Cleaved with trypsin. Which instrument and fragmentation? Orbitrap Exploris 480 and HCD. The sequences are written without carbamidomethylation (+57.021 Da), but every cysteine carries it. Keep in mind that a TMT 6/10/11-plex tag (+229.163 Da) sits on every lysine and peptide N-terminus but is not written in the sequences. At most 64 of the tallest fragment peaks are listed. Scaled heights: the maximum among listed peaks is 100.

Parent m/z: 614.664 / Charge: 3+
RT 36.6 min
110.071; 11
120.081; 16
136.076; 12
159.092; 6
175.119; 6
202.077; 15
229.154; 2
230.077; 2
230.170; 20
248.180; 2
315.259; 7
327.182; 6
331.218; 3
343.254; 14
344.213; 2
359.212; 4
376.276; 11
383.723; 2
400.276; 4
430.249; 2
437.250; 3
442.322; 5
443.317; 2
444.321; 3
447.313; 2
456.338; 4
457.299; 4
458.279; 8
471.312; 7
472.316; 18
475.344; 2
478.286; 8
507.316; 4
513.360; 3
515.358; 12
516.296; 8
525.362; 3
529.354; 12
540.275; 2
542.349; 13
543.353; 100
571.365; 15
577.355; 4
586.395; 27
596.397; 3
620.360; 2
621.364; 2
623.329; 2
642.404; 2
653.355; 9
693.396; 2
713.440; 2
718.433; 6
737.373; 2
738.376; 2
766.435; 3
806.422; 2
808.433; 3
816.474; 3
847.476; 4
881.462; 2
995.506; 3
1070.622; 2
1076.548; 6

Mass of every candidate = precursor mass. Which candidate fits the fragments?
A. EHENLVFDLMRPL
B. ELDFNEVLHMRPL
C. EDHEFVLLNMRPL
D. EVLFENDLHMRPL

D, that is, EVLFENDLHMRPL.

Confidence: 99%
Annotated peaks: 230.17 [cleaved tag]; 120.08 [immonium F]; 571.37 [b_3]; 110.07 [immonium H]; 653.36 [y_5]; 458.28 [b_2]; 516.30 [y_4]; 1076.55 [b_7]; 718.43 [b_4]; 327.18 [y_5²⁺]; 847.48 [b_5]; 359.21 [b_1]; 331.22 [a_1]; 766.44 [y_6]; 995.51 [y_8]; 881.46 [y_7]; 229.15 [y_2]; 383.72 [y_6²⁺]